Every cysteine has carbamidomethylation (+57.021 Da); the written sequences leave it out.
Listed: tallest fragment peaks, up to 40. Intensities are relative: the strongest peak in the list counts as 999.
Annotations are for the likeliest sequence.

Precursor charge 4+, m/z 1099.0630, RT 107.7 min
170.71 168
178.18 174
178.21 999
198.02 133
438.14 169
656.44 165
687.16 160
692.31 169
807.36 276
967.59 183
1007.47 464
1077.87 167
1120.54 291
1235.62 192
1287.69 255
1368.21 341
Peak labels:
692.31	y6
807.36	y7
967.59	b9
1007.47	y9
1120.54	y10
1368.21	b24^2
Peptide: K(gg)LSLLGGALPM(ox)FELVELQPSHLACPDVLNLSLDSSDVER 60%

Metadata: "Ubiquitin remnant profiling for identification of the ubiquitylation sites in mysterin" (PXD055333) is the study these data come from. Sample from Homo sapiens. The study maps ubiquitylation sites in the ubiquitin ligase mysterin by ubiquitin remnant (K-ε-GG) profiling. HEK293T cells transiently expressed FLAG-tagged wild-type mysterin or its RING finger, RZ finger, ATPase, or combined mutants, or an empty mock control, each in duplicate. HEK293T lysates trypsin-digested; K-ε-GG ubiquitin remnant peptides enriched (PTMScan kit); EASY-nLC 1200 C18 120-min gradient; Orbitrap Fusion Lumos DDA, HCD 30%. Enzyme used for proteolysis: trypsin. Fragmentation was carried out by HCD, with Orbitrap Fusion Lumos as the instrument.